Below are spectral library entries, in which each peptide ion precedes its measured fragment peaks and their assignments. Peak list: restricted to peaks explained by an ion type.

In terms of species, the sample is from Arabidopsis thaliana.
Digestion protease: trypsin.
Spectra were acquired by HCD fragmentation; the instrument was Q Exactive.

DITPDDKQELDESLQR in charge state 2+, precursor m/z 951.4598
(175.119, 18) y1
(201.123, 29) a2
(229.118, 28) b2
(328.114, 11) int(PDD)
(330.166, 10) b3
(456.210, 10) int(PDDK)
(503.292, 10) y4
(623.328, 8) y10²⁺
(632.337, 22) y5
(672.324, 9) y11-NH3²⁺
(680.838, 13) y11²⁺
(747.364, 13) y6
(777.880, 8) y13-H2O²⁺
(778.377, 8) y13-H2O²⁺ 13C
(786.879, 100) y13²⁺
(837.403, 48) y14²⁺
(860.448, 12) y7
(885.424, 23) y15-NH3²⁺
(893.949, 13) y15²⁺
(942.951, 29) precursor-NH3²⁺
(989.492, 21) y8
(1117.553, 27) y9
(1245.642, 15) y10
(1270.590, 7) b11
(1360.683, 7) y11
(1572.751, 41) y13
Estimated confidence: 99%